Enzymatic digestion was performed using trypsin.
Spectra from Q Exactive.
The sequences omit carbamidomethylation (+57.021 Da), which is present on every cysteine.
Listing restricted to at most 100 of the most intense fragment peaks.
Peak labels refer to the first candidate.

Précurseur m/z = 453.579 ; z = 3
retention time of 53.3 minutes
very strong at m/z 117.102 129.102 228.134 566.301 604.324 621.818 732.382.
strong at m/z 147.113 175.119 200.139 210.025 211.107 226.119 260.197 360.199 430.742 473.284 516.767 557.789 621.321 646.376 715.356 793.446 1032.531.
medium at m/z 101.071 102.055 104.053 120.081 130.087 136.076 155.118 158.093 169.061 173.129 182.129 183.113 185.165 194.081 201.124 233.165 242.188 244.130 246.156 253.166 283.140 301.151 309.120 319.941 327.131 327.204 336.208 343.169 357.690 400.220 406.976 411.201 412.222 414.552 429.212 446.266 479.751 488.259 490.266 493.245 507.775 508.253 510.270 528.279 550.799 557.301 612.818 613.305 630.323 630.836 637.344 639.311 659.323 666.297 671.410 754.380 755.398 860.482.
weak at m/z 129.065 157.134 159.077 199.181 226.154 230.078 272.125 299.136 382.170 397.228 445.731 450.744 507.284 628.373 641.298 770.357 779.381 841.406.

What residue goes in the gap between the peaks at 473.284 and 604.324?
Subtraction gives 131.040, which matches the residue mass of methionine (M) (131.040).

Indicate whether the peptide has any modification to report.
None to report.

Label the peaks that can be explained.
y1 175.12
y2 246.16
y3 360.20
y4 473.28
y5 604.32
y6 732.38
y7 860.48
y7++ 430.74
y8++ 488.26
y9 1032.53
y9++ 516.77
y10++ 566.30
b2 228.13
b3 327.20
b7 755.40
y1-NH3 158.09
y3-NH3 343.17
y6-NH3 715.36
y9-NH3++ 508.25
y10-H2O++ 557.30
y10-NH3++ 557.79
y11-H2O++ 621.32
y11-NH3++ 621.82
b2-NH3 211.11
a2 200.14
int(DK) 244.13
int(VGD) 272.13
int(GDK) 301.15
int(VGDK) 400.22
int(GDKQ) 429.21
Imm-Q 101.07
Imm-M 104.05

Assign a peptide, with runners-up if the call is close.
VQVGDKQMINAR
Confidence: secure, 99%

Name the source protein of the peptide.
Ribonucleoside-diphosphate reductase subunit beta (nrdB, Q9I4I2), residues 80 to 91.

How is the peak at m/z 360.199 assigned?
The identity of the m/z 360.199 peak is y3: the last 3 residues (NAR), charge 1+.